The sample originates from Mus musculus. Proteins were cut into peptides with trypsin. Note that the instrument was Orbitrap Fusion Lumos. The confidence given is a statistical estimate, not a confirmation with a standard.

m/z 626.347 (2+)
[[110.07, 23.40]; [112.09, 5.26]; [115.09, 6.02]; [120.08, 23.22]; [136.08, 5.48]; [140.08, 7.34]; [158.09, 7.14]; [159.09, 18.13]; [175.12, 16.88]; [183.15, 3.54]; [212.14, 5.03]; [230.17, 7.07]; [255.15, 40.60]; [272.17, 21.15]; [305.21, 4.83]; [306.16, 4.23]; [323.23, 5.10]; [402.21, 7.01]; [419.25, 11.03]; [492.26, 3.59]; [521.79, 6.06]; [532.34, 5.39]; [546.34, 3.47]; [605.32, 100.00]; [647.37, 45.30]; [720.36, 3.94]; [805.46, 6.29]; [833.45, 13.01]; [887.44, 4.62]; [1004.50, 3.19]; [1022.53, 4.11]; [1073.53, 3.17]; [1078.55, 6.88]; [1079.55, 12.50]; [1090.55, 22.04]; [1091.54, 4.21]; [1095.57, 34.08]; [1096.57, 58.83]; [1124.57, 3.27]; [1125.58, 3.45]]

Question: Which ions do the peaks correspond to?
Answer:
y1: 175.12
y2: 272.17
y4: 605.32
y5: 720.36
b2: 532.34
b3: 647.37
b4: 833.45
y1-NH3: 158.09
y2-NH3: 255.15
y3-NH3: 402.21
a4: 805.46
immonium R-NH3: 112.09
immonium F: 120.08
immonium W: 159.09
cleaved tag: 305.21

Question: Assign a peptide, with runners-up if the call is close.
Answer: [TMTpro]-NLDWFPR
Estimated confidence: 0.99